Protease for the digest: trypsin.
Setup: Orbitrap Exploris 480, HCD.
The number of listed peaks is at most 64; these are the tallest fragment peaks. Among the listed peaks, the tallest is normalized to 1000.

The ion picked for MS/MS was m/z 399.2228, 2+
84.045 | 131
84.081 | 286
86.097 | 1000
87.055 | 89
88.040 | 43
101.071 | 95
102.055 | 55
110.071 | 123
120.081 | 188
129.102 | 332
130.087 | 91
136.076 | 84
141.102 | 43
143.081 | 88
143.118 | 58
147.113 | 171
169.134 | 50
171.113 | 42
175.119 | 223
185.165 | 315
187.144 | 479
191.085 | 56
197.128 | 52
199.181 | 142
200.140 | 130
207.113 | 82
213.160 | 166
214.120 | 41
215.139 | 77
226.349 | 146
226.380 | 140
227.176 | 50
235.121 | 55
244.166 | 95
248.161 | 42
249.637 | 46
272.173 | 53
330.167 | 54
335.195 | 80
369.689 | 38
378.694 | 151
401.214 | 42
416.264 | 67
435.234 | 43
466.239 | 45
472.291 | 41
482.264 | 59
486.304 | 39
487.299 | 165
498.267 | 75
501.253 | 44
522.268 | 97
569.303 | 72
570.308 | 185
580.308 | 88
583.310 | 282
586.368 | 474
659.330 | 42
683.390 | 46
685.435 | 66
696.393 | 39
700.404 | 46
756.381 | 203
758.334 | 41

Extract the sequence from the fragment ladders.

The precursor at m/z 399.2228 with charge 2+ has a neutral mass of 796.431 Da.

y ions read from the C-terminal end; the starting point is water plus a proton (19.018):
y1 147.113: +128.095 = K
y2 248.161: +101.048 = T
y3 335.195: +87.034 = S
y4 482.264: +147.069 = F
y5 583.310: +101.046 = T
y6 696.393: +113.083 = L/I
Beyond the last y ion, up to the whole peptide (MH+): 101.05 = T

Record: peptide TLTFSTK, matched; mass 796.433 Da, calculated. The ladders do not distinguish L from I.

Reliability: secure, 98%
Peak assignments: {"84.081": "Imm-K-NH3", "86.097": "Imm-L/I", "120.081": "Imm-F", "129.102": "y1-H2O", "130.087": "y1-NH3", "147.113": "y1", "187.144": "a2", "197.128": "b2-H2O", "215.139": "b2", "248.161": "y2", "335.195": "y3", "482.264": "y4", "583.310": "y5", "696.393": "y6"}